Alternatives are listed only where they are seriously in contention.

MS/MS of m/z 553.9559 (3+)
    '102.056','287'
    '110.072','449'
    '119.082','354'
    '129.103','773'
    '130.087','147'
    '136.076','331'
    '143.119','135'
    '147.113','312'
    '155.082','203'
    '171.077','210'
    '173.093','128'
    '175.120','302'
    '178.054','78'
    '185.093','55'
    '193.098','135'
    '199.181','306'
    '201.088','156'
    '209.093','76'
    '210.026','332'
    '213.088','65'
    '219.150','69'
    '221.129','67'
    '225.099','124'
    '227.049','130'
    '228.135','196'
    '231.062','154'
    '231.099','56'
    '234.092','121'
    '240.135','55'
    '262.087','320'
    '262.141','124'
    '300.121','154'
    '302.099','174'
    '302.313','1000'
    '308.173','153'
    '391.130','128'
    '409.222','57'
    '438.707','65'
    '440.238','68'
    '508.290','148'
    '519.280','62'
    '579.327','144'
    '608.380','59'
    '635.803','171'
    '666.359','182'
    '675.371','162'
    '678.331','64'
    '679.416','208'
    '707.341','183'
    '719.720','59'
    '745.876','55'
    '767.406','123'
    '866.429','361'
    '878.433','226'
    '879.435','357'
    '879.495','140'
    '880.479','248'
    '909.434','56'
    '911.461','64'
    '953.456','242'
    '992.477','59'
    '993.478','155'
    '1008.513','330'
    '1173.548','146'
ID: VAHSEKPGSTSAVSFR (prob. 99%)
Modifications: none | Explained intensity: 20% | Bonds covered: 9 of 15 | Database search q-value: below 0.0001 | Protein: Vesicle-associated membrane protein-associated protein A (VAPA, Q0VCY1) | Location: 206-221 | Order not shown by the fragments: V1-H3, S4-K6, G8-S9, S14-F15
Peak annotations:
    '102.056','287' = immonium E
    '110.072','449' = immonium H
    '119.082','354' = ?
    '129.103','773' = ?
    '130.087','147' = ?
    '136.076','331' = ?
    '143.119','135' = a(2)
    '147.113','312' = ?
    '155.082','203' = ?
    '171.077','210' = ?
    '173.093','128' = ?
    '175.120','302' = y(1)
    '178.054','78' = ?
    '185.093','55' = ?
    '193.098','135' = ?
    '199.181','306' = ?
    '201.088','156' = ?
    '209.093','76' = ?
    '210.026','332' = ?
    '213.088','65' = ?
    '219.150','69' = ?
    '221.129','67' = ?
    '225.099','124' = ?
    '227.049','130' = ?
    '228.135','196' = ?
    '231.062','154' = ?
    '231.099','56' = ?
    '234.092','121' = ?
    '240.135','55' = ?
    '262.087','320' = ?
    '262.141','124' = ?
    '300.121','154' = ?
    '302.099','174' = ?
    '302.313','1000' = ?
    '308.173','153' = b(3)
    '391.130','128' = ?
    '409.222','57' = y(3)
    '438.707','65' = ?
    '440.238','68' = ?
    '508.290','148' = y(4)
    '519.280','62' = ?
    '579.327','144' = y(5)
    '608.380','59' = ?
    '635.803','171' = ?
    '666.359','182' = y(6)
    '675.371','162' = ?
    '678.331','64' = ?
    '679.416','208' = ?
    '707.341','183' = ?
    '719.720','59' = ?
    '745.876','55' = ?
    '767.406','123' = y(7)
    '866.429','361' = ?
    '878.433','226' = ?
    '879.435','357' = ?
    '879.495','140' = ?
    '880.479','248' = ?
    '909.434','56' = ?
    '911.461','64' = y(9)
    '953.456','242' = ?
    '992.477','59' = ?
    '993.478','155' = ?
    '1008.513','330' = y(10)
    '1173.548','146' = ?

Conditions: This one is from Bos taurus. Recorded for this sample: material: in vitro matured oocytes (pool of 200). The peptides come from proteins digested with trypsin. Instrument for these spectra: Q Exactive.